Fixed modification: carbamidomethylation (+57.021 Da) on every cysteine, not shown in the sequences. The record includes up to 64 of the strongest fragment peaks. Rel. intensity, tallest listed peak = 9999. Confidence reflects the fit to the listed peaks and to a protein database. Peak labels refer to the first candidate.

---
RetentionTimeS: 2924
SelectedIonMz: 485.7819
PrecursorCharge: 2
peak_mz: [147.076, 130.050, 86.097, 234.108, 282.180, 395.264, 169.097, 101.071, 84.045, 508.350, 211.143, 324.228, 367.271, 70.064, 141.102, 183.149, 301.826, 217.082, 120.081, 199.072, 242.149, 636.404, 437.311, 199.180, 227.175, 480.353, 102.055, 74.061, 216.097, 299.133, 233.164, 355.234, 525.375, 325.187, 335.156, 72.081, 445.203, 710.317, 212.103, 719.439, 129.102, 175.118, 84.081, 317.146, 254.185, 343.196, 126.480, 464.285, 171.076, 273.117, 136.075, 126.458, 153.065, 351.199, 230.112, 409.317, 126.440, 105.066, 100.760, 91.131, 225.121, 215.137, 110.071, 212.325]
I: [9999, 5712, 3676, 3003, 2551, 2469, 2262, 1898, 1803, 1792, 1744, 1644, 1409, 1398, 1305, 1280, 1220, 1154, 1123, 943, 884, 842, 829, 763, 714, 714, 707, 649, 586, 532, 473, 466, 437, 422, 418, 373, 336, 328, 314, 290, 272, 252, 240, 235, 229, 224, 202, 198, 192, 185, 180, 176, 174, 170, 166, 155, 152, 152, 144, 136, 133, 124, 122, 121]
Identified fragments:
| m/z | ion |
|---|---|
| 70.06 | imm. P |
| 74.06 | imm. T |
| 84.05 | imm. Q-NH3 |
| 86.10 | imm. L/I |
| 101.07 | imm. Q |
| 130.05 | y(1)-NH3 |
| 141.10 | a(2) |
| 147.08 | y(1) |
| 169.10 | b(2) |
| 183.15 | internal PI-CO |
| 199.18 | internal II-CO |
| 211.14 | internal PI |
| 212.10 | internal QT-H2O |
| 216.10 | y(2)-H2O |
| 217.08 | y(2)-NH3 |
| 227.18 | internal II |
| 230.11 | internal QT |
| 234.11 | y(2) |
| 242.15 | internal LQ |
| 254.19 | a(3) |
| 282.18 | b(3) |
| 317.15 | y(3)-H2O |
| 324.23 | internal PII |
| 325.19 | internal LQT-H2O |
| 335.16 | y(3) |
| 343.20 | internal LQT |
| 355.23 | internal ILQ |
| 367.27 | a(4) |
| 395.26 | b(4) |
| 437.31 | internal PIIL |
| 445.20 | y(4)-H2O |
| 480.35 | a(5) |
| 508.35 | b(5) |
| 636.40 | b(6) |
| 719.44 | b(7)-H2O |
Suggested sequence: APIILQTSQ
Confidence in the match: very strong
Backbone bonds with an ion: 7 of 8; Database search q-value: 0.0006; Source protein: Fructose-bisphosphate aldolase (SMACR_08213, A0A8S8ZDL3); Organism: Sordaria macrospora; Termini: one end was not made by the enzyme; Order not shown by the fragments: A1-P2

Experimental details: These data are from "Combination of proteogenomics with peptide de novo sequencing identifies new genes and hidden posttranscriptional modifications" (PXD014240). The specimen is from Sordaria macrospora. Digestion of the proteins employed trypsin.